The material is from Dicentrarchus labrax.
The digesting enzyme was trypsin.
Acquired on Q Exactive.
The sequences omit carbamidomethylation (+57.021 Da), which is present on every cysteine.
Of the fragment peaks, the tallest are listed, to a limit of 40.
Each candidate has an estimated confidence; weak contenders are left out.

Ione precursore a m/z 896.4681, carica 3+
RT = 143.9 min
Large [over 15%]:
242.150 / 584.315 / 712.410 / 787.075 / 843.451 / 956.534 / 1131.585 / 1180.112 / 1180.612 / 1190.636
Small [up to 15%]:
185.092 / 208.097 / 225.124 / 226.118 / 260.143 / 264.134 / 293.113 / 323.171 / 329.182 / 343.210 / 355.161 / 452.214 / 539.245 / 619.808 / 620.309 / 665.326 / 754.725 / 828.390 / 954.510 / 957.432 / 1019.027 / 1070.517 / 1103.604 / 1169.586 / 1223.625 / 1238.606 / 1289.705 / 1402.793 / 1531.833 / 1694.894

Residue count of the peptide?
The peptide is 25 residues long.

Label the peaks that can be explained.
584.315 (y6), 1190.636 (y11), 843.451 (y8), 1180.612 (y22++ 13C), 787.075 (y22+++), 242.150 (b2), 712.410 (y7), 956.534 (y9), 1131.585 (y21++), 1180.112 (y22++), 1289.705 (y12), 185.092 (internal SP), 225.124 (b2-NH3), 1103.604 (y10), 1694.894 (y15), 329.182 (b3), 1223.625 (y23++), 226.118 (internal PQ), 452.214 (internal PPQE), 954.510 (y18++), 1402.793 (y13), 260.143 (internal MK), 323.171 (internal PPQ), 1531.833 (y14), 355.161 (internal PQE), 293.113 (internal YE), 1019.027 (y19++), 343.210 (y3)

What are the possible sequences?
LQSPPQEGGVYELVSFLMKPGSPAR
Est. probability: 99%
Runners-up: nothing close